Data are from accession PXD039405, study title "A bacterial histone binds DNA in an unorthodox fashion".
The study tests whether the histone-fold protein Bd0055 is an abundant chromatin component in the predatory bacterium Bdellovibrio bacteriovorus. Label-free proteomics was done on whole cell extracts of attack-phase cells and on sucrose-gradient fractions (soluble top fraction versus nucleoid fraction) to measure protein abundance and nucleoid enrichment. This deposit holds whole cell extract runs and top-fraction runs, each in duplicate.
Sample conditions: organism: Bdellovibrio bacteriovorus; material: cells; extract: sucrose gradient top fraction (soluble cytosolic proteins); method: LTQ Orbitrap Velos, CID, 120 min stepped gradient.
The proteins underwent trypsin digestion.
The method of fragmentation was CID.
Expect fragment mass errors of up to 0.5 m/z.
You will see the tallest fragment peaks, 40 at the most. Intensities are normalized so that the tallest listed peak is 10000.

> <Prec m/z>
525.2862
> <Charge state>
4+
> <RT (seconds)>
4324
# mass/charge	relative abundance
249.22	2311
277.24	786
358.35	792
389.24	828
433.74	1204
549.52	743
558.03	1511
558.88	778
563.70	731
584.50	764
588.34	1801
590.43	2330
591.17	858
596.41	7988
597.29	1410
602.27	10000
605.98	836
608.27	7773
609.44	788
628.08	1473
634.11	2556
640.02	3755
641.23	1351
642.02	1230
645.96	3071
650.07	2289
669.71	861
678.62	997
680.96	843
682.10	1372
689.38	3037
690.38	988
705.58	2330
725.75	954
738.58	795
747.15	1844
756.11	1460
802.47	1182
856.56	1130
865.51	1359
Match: YIDHTLLKPEAQTAQIEK - very high
Mods: none
Formula: C94H152N24O30
Calculated monoisotopic mass: 2097.1106 Da
Error: +2.4 ppm
Backbone bonds with an ion: 9 of 17
Source protein: Deoxyribose-phosphate aldolase (deoC, Q6MGR8)
Protein positions: 6-23
Observed mass: 2097.116 Da
Residues whose order the peaks leave open: D3-L6, P9-E10, A11-Q12, A14-Q15, I16-K18
Assignments:
m/z 249.22: a2
m/z 277.24: b2
m/z 389.24: y3
m/z 558.03: y10^2
m/z 588.34: y5
m/z 605.98: b10^2
m/z 608.27: y16^3
m/z 645.96: y17^3
m/z 678.62: y12^2
m/z 689.38: y6
m/z 690.38: y6 M+1
m/z 705.58: b12^2
m/z 756.11: b13^2
m/z 856.56: b7